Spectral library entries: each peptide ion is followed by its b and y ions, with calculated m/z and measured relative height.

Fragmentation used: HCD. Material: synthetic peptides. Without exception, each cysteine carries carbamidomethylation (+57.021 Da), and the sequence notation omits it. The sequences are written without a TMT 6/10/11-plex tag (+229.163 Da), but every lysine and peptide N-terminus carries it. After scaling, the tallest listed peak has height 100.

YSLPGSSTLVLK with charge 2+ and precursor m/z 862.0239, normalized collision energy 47
376.276	44	y1
393.234	83	b1
480.266	100	b2
489.360	27	y2
588.428	9	y3
593.350	27	b3
690.402	1	b4
701.512	3	y4
747.424	3	b5
802.560	1	y5
834.456	3	b6
921.488	3	b7
1022.536	3	b8
1130.698	2	y9
1135.620	1	b9

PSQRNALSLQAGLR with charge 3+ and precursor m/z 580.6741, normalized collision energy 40
175.119	100	y1
288.203	4	y2
345.224	8	y3
349.711	13	b4++
406.732	9	b5++
414.255	14	b2
416.262	21	y4
442.251	13	b6++
498.793	10	b7++
542.314	47	b3
544.320	25	y5
598.851	22	b9++
599.854	8	y11++
657.404	19	y6
662.880	42	b10++
663.884	10	y12++
698.399	20	b11++
707.400	5	y13++
726.910	35	b12++
744.436	58	y7
783.452	31	b13++
857.520	29	y8
883.495	3	b6
928.557	21	y9
1042.600	26	y10
1083.611	5	b8
1196.695	5	b9

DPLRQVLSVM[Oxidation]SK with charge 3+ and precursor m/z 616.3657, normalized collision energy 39
305.675	2	y3++
345.197	100	b1
356.221	19	b4++
376.276	27	y1
420.250	9	b5++
442.250	5	b2
463.308	26	y2
469.785	10	b6++
526.327	14	b7++
555.334	12	b3
569.843	20	b8++
610.343	12	y3
619.377	11	b9++
692.895	2	b10++
709.412	2	y4
711.435	6	b4
751.950	17	y11++
796.444	4	y5
839.494	1	b5
909.528	1	y6
938.562	2	b6
1051.646	2	b7
1138.678	2	b8
1237.747	1	b9